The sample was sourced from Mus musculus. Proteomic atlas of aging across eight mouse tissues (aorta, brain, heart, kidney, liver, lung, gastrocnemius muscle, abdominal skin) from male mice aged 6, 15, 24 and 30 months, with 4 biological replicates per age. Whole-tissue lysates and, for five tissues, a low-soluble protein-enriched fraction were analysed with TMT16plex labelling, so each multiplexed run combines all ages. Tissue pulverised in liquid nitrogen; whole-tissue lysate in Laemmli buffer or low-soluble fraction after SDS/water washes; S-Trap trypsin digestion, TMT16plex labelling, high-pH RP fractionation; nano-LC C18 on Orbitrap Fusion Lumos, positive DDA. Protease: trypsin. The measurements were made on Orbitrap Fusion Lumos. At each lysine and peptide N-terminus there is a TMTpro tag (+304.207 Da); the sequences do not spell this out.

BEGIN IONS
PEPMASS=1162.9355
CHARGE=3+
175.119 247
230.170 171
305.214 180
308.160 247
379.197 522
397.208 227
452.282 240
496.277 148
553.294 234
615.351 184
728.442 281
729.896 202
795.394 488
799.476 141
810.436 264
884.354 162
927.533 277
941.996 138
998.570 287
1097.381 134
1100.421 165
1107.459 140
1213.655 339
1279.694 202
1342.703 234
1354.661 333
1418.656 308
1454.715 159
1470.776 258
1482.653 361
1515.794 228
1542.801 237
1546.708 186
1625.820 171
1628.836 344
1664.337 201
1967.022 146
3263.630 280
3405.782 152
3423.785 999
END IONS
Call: no confident match
Observed mass: 3485.785 Da